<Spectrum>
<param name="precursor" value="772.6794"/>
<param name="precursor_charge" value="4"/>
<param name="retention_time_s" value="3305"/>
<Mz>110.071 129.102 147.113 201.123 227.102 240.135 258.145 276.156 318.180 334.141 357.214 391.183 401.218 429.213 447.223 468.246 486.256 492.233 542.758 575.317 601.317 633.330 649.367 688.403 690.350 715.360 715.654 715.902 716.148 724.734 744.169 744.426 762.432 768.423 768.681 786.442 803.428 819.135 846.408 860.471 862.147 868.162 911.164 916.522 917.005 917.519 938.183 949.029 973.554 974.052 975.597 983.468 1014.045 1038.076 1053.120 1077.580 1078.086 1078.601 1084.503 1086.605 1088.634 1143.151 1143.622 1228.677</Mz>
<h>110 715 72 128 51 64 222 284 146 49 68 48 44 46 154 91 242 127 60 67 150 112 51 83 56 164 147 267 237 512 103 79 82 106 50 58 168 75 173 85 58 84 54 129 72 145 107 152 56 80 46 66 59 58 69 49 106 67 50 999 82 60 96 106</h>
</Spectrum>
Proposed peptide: DLKEFGLIPEIIGRLPVLTHMNPLDEK
P(correct): 0.99
Calculated monoisotopic mass: 3086.6838 Da
Share of listed intensity explained: 86%
Protein match: ATP-dependent Clp protease ATP-binding subunit ClpX (clpX, F0RD58)
Residues: 287-313
Observed mass: 3086.688 Da
Residues the ladder does not order: D1-L2, G13-L18
Ions assigned: immonium H (110.071) | y_1-H2O (129.102) | y_1 (147.113) | a_2 (201.123) | int PE (227.102) | y_2-H2O (258.145) | y_2 (276.156) | int FGL (318.180) | int EFG (334.141) | b_3 (357.214) | y_3 (391.183) | int EFGL (447.223) | b_4-H2O (468.246) | b_4 (486.256) | y_8^2 (492.233) | y_9^2 (542.758) | y_5 (601.317) | b_5 (633.330) | y_17^3 (649.367) | b_6 (690.350) | y_6 (715.360) | y_25^4 (715.654) | y_25^4 isotope (715.902) | y_25^4 2nd isotope (716.148) | y_19^3 (724.734) | y_20^3 (762.432) | p-NH3^4 (768.423) | b_7 (803.428) | y_22^3 (819.135) | y_7 (846.408) | y_15^2 (860.471) | b_23^3 (862.147) | y_23^3 (868.162) | y_24^3 (911.164) | b_8 (916.522) | y_16^2 (917.005) | b_8 isotope (917.519) | b_25^3 (938.183) | y_17^2 (973.554) | y_17^2 isotope (974.052) | y_8 (983.468) | y_18^2 (1038.076) | b_19^2 (1053.120) | y_19-H2O^2 (1077.580) | y_19-NH3^2 (1078.086) | y_9 (1084.503) | y_19^2 (1086.605) | y_20^2 (1143.151)

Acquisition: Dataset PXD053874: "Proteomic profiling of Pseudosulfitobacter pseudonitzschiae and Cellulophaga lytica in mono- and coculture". The study's record names Cellulophaga lytica and Pseudosulfitobacter pseudonitzschiae. Conditions of this sample: material: cells from agar colonies; medium: RMAR agar (1.2% agar). Proteins were subjected to digestion with trypsin. Spectra were acquired by HCD fragmentation; the instrument was Orbitrap Exploris 480.